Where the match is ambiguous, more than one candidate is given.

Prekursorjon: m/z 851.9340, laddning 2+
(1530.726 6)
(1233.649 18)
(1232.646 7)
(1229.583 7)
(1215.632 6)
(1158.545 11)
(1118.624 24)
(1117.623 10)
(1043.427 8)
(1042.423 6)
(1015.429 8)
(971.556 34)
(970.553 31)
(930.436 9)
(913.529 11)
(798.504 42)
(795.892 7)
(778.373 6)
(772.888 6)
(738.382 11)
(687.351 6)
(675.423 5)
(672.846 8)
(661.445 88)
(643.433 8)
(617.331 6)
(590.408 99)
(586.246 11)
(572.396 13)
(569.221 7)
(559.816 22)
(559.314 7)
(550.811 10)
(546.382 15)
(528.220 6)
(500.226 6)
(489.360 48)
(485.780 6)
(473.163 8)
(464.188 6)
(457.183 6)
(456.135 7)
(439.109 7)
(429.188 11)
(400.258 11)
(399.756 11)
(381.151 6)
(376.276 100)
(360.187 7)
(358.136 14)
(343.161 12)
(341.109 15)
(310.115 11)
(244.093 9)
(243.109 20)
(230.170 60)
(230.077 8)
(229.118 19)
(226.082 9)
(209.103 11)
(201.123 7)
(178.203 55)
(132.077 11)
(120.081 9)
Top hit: LDNQDFGDHATLK[TMT6plex]
How sure: 99%
Calculated monoisotopic mass: 1701.8525 Da
Backbone bonds with an ion: 11 of 12
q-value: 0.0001
Protein match: Alpha-2-antiplasmin (Serpinf2, Q61247)
Protein positions: 52-64
Species: Mus musculus
Precursor neutral mass: 1701.853 Da
Order not shown by the fragments: L1-D2
Marked peaks: 120.081 is imm. F, 201.123 is a2+, 209.103 is internal HA, 229.118 is b2+, 230.077 is internal DN, 230.170 is whole tag, 243.109 is internal NQ, 244.093 is internal QD, 310.115 is internal GDH, 343.161 is b3+, 358.136 is internal DNQ, 376.276 is y1+, 381.151 is internal GDHA, 457.183 is internal FGDH, 473.163 is internal DNQD, 485.780 is y7++, 489.360 is y2+, 559.314 is y8++, 569.221 is b5-NH3+, 572.396 is y3-H2O+, 586.246 is b5+, 590.408 is y3+, 643.433 is y4-H2O+, 661.445 is y4+, 798.504 is y5+, 913.529 is y6+, 970.553 is y7+, 971.556 is y7+ M+1, 1042.423 is b9+, 1117.623 is y8+, 1215.632 is y9-NH3+, 1232.646 is y9+

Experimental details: Sample source (organism): Mus musculus. The peptides come from proteins digested with trypsin. Instrument = Orbitrap Fusion Lumos; fragmentation = HCD.